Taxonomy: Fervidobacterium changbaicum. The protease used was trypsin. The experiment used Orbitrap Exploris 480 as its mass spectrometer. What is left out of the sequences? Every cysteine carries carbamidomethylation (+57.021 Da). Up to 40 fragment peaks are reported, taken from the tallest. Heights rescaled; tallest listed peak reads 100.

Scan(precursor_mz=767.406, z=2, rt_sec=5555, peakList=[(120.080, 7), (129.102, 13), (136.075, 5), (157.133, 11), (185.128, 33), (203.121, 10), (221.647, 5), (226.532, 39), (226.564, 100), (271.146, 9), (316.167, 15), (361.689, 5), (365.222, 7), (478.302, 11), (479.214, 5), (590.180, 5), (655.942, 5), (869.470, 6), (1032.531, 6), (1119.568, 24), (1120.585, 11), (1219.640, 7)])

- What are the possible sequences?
  IAMVSYEVYLFAK
Confidence in the match: 99%

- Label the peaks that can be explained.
  120.080 -> F immonium, 129.102 -> y1-H2O, 136.075 -> Y immonium, 157.133 -> a2, 185.128 -> b2, 316.167 -> b3, 365.222 -> y3, 478.302 -> y4, 479.214 -> internal VSYE, 869.470 -> y7, 1032.531 -> y8, 1119.568 -> y9